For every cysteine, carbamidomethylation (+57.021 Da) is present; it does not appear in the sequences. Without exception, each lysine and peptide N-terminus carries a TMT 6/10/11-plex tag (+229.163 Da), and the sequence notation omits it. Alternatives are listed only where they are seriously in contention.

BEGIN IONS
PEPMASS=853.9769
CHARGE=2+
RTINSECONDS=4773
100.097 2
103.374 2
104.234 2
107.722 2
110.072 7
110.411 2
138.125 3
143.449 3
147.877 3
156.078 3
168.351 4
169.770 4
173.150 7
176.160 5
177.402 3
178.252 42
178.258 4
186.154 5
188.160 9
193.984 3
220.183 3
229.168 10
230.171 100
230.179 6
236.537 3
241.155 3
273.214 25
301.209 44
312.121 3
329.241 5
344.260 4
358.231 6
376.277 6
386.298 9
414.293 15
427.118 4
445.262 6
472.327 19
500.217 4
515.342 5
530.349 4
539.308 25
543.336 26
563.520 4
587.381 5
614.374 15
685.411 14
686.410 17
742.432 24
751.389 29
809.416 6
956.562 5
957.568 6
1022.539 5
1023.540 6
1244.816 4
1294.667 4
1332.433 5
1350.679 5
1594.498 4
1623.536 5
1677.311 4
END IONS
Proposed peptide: AIEAAGITPDM(diox)K
How sure: 0.90
Next best: none in contention
PTMs: dioxidation on M11 | Molecular formula: C68[13C]8H129N15[15N]2O24S | Monoisotopic mass: 1705.9326 Da | Bond coverage: 9 of 11 | Protein match: Extracellular ligand-binding receptor (Dhaf_4926, B8G0I4) | Organism: Desulfitobacterium hafniense | Observed mass: 1705.939 Da
Marked peaks: tag ion (230.171), b1 (301.209), y4 (751.389), b3 (543.336), y2 (539.308), a1 (273.214), b6 (742.432), b2 (414.293), b4 (614.374), b5 (685.411), a2 (386.298), b8 13C (957.568), y1 (376.277), y7 13C (1023.540), b8 (956.562), a3 (515.342), y7 (1022.539)

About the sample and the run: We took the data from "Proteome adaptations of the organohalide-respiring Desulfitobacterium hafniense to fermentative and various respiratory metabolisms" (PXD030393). The biological source of the sample is Desulfitobacterium hafniense DCB-2. Sample details: strain: DCB-2; material: cells; extract: OFF-Gel peptide fraction; fraction: 01. Protease: trypsin. How were the spectra acquired? On Orbitrap Fusion Lumos, using HCD.